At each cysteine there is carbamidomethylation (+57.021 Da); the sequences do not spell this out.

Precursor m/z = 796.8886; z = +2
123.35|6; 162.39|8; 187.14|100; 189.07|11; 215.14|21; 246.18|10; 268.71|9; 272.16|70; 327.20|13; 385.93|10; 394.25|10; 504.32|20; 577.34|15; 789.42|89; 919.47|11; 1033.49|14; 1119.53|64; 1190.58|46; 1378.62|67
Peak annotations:
246.18,y2
577.34,y5
789.42,y7
1119.53,y10
1190.58,y11
1378.62,y13
215.14,b2
272.16,b3
187.14,a2
189.07,GM internal
Peptide call: TLGMASNEPDMSIVK
Estimated probability: 99%
Other contenders: nothing close
PTMs: none
Molecular formula: C66H113N17O24S2
Theoretical neutral mass: 1591.7586 Da
Explained intensity: 83%
Protein: Zinc finger protein Xfin-like (LOC113504581, A0A7E5WRG6)
Residues: 836-850
Taxon: Trichoplusia ni
Measured neutral mass: 1591.763 Da

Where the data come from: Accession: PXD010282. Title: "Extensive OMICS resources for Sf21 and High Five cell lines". Species listed for the study: Spodoptera frugiperda and Trichoplusia ni. Experimental condition: strain: High Five; material: cells; extract: tryptic peptides, high pH reversed-phase prefractionated; method: MaxQuant Andromeda peak list, HCD FTMS. Proteins were cut into peptides with trypsin. Processing: isotope clusters collapsed and converted to charge 1; other peaks left as measured.